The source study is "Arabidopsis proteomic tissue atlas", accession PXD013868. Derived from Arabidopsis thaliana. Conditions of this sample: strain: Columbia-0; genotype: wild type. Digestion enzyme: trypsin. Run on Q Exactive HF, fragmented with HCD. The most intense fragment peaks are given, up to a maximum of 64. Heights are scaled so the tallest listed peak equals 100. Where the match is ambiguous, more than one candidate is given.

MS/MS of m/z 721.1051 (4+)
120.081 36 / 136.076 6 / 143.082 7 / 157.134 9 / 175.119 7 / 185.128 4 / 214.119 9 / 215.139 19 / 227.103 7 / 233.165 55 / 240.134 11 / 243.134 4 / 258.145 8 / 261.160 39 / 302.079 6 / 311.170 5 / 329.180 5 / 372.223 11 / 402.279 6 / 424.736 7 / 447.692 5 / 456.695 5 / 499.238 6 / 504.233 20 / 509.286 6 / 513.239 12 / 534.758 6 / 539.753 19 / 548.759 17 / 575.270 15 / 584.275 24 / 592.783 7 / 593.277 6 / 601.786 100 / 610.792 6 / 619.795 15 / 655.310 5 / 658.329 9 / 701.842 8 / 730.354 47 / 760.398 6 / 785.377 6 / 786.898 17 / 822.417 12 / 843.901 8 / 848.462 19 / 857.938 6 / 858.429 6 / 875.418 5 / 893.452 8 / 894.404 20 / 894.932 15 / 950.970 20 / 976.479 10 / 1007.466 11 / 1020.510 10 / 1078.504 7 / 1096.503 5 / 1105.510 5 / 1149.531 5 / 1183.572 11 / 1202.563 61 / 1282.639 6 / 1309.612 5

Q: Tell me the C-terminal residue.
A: Arginine, symbol R.

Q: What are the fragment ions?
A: y1 175.119, y3 402.279, y6 760.398, y7 875.418, y8 976.479, y9 1105.510, y10 1202.563, y10(2+) 601.786, y11(2+) 658.329, y12(2+) 701.842, y13(2+) 730.354, y14(2+) 786.898, y15(2+) 822.417, y16(2+) 857.938, y17(2+) 893.452, b2 243.134, b8(2+) 456.695, b9(2+) 513.239, b10 1096.503, b10(2+) 548.759, b11(2+) 584.275, b12(2+) 619.795, b13 1309.612, b13(2+) 655.310, y10-H2O(2+) 592.783, y10-NH3(2+) 593.277, b8-H2O(2+) 447.692, b9-H2O 1007.466, b9-H2O(2+) 504.233, b10-H2O 1078.504, b10-H2O(2+) 539.753, b11-H2O 1149.531, b11-H2O(2+) 575.270, b12-H2O(2+) 610.792, a2 215.139, int(AA) 143.082, int(LA-CO) 157.134, int(LA) 185.128, int(AAA) 214.119, int(PE) 227.103, int(IGS-H2O) 240.134, int(IGS) 258.145, int(AIGS) 329.180

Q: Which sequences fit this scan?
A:
1. ELAM(ox)EHANLAAAAIGSLPETDNEDVKR (0.99)
Probably co-isolated: FLLTSTSEVYGDPLEHPQK, charge 3, m/z 721.03; its peaks: b2 261.160, y3 372.223, y4 509.286, y7 848.462, y9 1020.510, y10 1183.572, y11 1282.639